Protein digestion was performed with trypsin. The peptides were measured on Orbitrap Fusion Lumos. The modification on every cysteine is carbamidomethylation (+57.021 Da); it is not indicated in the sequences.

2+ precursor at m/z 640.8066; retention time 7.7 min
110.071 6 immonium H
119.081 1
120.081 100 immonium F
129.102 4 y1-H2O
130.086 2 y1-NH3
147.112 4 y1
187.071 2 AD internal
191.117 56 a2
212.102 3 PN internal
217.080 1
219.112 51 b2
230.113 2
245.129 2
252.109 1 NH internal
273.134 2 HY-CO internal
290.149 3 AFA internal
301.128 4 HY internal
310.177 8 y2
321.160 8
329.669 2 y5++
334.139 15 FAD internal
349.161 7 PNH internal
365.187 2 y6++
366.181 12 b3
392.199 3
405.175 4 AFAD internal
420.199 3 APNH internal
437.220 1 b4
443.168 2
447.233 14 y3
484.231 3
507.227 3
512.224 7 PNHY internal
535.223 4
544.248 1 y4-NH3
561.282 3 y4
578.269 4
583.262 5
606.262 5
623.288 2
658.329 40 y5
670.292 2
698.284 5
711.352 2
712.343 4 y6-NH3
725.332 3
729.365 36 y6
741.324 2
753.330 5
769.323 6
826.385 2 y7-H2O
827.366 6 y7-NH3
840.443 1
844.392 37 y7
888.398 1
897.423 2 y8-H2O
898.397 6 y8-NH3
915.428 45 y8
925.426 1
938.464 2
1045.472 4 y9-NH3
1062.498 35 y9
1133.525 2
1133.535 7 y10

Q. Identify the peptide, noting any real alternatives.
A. FAFADAPNHYK (confidence 99%)

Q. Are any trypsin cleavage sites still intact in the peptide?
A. Missed sites: 0.

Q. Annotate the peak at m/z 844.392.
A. m/z 844.392 = y7; the last 7 residues (DAPNHYK), charge 1+.

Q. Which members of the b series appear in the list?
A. b2, b3 and b4.

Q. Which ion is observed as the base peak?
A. m/z 120.081, ion immonium F, the immonium ion of phenylalanine.